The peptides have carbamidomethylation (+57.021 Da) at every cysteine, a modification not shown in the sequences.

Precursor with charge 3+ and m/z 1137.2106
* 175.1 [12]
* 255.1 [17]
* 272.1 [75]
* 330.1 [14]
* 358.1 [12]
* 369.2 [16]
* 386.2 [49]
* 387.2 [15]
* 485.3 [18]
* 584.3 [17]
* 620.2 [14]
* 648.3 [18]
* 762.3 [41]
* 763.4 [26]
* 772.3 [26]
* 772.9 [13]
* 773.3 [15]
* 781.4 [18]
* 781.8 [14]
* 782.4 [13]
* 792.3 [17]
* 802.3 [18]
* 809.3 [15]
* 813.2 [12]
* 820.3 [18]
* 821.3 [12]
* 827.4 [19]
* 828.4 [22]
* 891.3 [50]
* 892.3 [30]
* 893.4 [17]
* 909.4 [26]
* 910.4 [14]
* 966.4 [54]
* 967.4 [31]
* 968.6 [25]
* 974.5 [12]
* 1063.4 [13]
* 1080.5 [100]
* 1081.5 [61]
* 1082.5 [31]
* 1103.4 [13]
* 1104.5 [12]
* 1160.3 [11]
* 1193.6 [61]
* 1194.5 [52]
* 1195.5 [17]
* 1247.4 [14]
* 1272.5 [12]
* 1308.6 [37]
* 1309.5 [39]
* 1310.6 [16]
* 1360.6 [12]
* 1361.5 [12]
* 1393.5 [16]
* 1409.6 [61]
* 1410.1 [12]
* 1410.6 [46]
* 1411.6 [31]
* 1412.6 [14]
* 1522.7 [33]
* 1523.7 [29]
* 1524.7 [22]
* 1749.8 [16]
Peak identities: {"175.1": "y1", "255.1": "y2-NH3", "272.1": "y2", "369.2": "y3-NH3", "386.2": "y3", "387.2": "y3 isotope", "485.3": "y4", "648.3": "y5", "762.3": "y6", "763.4": "y6 isotope", "781.4": "b15²⁺", "802.3": "b7-H2O", "820.3": "b7", "891.3": "b8", "892.3": "b8 isotope", "909.4": "y7", "910.4": "y7 isotope", "966.4": "y8", "967.4": "y8 isotope", "1063.4": "y9-NH3", "1080.5": "y9", "1081.5": "y9 isotope", "1103.4": "b10", "1104.5": "b10 isotope", "1160.3": "b11", "1193.6": "y10", "1194.5": "y10 isotope", "1247.4": "b12", "1308.6": "y11", "1360.6": "b13", "1361.5": "b13 isotope", "1409.6": "y12", "1522.7": "y13", "1523.7": "y13 isotope", "1749.8": "y16"}
Proposed peptide: AAEYM(+15.99)THAPN(+0.98)GSINSVGGIITDINGFNYVNPR, 95%
Modified residues: oxidation on M5 and deamidation on N10
Monoisotopic mass: 3408.6045 Da
Precursor mass error: +1.6 ppm
Intensity explained: 67%
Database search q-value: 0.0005
From protein: Photosystem II CP43 reaction center protein (psbC, Q118V6)
Location: 378-409
Taxon: Trichodesmium erythraeum

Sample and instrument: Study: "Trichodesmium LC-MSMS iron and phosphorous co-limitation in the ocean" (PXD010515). The material is from Trichodesmium erythraeum IMS101. Sample conditions: strain: IMS101. The proteins were cleaved with trypsin. Recorded on Orbitrap Fusion. Expect fragment mass errors of up to 0.5 m/z.